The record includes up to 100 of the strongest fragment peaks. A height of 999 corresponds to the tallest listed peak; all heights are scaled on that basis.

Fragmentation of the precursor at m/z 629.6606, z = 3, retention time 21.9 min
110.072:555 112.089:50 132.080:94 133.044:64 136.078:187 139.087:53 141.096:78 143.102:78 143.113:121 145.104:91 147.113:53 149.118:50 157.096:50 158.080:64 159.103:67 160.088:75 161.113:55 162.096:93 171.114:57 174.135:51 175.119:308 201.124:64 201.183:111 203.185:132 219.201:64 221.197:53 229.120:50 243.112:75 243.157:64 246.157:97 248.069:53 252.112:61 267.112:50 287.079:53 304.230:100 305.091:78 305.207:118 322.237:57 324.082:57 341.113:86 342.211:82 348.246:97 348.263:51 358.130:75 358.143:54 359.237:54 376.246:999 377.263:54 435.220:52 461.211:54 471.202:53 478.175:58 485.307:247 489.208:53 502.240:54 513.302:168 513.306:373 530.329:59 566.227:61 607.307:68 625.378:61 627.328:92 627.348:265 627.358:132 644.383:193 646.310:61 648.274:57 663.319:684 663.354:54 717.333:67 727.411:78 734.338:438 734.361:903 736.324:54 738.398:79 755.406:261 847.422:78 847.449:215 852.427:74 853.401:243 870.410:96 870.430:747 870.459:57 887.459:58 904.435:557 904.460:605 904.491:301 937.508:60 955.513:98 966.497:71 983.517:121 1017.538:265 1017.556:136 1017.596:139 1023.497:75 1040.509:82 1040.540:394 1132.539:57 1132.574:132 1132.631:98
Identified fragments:
* 175.119 = y1 +R
* 246.157 = y2 +A
* 359.237 = y3 +L
* 663.319 = y6 +GSC[Carbamidomethyl]
* 734.361 = y7 +A
* 847.449 = y8 +L
* 904.460 = y9 +G
* 1017.556 = y10 +L
* 1132.574 = y11 +D
* 376.246 = b1 +[iTRAQ8plex]-A
* 513.306 = b2 +H
* 627.348 = b3 +N
* 755.406 = b4 +Q
* 870.430 = b5 +D
* 983.517 = b6 +L
* 1040.540 = b7 +G
* 342.211 = y3-NH3
* 502.240 = y4-NH3
* 717.333 = y7-NH3
* 852.427 = b5-H2O
* 853.401 = b5-NH3
* 966.497 = b6-NH3
* 1023.497 = b7-NH3
* 485.307 = a2
* 727.411 = a4
* 171.114 = internal LG
* 248.069 = internal SC[Carbamidomethyl]
* 287.079 = internal GSC[Carbamidomethyl]-H2O
* 305.091 = internal GSC[Carbamidomethyl]
* 110.072 = Imm-H
Top hit: [iTRAQ8plex]-AHNQDLGLAGSC[Carbamidomethyl]LAR
P(correct): 99%
Modified residues: an iTRAQ 8-plex tag on the N-terminus and carbamidomethylation on C12
Elemental formula: C71[13C]7H131N26[15N]O25S
Theoretical neutral mass: 1885.9735 Da
Explained intensity: 55%
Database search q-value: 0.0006

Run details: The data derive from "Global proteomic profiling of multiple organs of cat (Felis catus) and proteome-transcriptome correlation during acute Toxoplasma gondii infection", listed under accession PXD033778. Sample source (organism): Felis catus. The sample: time: 7 days post-infection. Protease: trypsin. Acquisition was done on TripleTOF 5600.